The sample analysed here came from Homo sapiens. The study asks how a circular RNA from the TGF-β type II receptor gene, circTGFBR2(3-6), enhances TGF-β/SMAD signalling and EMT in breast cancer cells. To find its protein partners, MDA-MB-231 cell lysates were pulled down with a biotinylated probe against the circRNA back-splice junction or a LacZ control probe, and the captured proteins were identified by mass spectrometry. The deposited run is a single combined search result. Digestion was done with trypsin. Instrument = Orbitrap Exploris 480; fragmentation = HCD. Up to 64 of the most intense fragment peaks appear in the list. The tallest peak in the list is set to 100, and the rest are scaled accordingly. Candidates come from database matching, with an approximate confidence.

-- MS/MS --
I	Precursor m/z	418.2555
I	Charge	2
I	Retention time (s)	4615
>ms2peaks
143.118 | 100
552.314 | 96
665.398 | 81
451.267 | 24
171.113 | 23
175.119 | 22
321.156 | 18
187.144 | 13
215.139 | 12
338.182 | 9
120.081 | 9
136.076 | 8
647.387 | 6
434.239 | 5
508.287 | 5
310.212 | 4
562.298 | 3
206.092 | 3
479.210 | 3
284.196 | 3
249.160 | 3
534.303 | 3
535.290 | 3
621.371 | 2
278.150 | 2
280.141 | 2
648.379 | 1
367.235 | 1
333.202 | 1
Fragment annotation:
ion	m/z
y1 +R	175.119
y2 +Y	338.182
y3 +L	451.267
y4 +T	552.314
y5 +I	665.398
y5++	333.202
b2 +GI	171.113
b3 +I	284.196
y2-NH3	321.156
y3-NH3	434.239
y4-H2O	534.303
y4-NH3	535.290
y5-H2O	647.387
b4-H2O	367.235
a2	143.118
int(IT-CO)	187.144
int(IT)	215.139
imm(Y)	136.076
Best candidate: GIITLYR
Posterior probability: 99%
Elemental formula: C39H66N10O10 | Error: +0.1 ppm | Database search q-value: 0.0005 | From protein: TATA-binding protein-associated factor 172 (BTAF1, O14981) | Residues: 969-975 | Protein's organism: Homo sapiens | Precursor neutral mass: 834.496 Da